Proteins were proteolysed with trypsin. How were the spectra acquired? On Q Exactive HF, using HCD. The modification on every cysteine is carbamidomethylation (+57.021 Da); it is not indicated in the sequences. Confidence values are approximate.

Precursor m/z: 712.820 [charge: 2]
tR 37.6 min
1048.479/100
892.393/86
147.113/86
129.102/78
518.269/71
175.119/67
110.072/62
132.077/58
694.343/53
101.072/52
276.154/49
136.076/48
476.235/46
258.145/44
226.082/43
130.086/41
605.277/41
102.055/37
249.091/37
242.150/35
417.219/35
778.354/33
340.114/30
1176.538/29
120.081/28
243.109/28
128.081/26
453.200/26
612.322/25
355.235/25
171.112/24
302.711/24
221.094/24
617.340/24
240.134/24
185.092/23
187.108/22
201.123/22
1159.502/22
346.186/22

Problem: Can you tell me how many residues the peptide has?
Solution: 13 residues in total.

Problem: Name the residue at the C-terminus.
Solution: Arginine [R].

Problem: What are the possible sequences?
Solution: M(ox)TQGVN(deam)CVTAGNR
Match confidence: 0.90
Alternatives: none close

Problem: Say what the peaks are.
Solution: [(175.119, "y1"), (346.186, "y3"), (417.219, "y4"), (518.269, "y5"), (617.340, "y6"), (892.393, "y8"), (1048.479, "y10"), (1176.538, "y11"), (249.091, "b2"), (1159.502, "y11-17"), (185.092, "b2-64"), (221.094, "a2"), (243.109, "int(AGN)"), (101.072, "immonium Q")]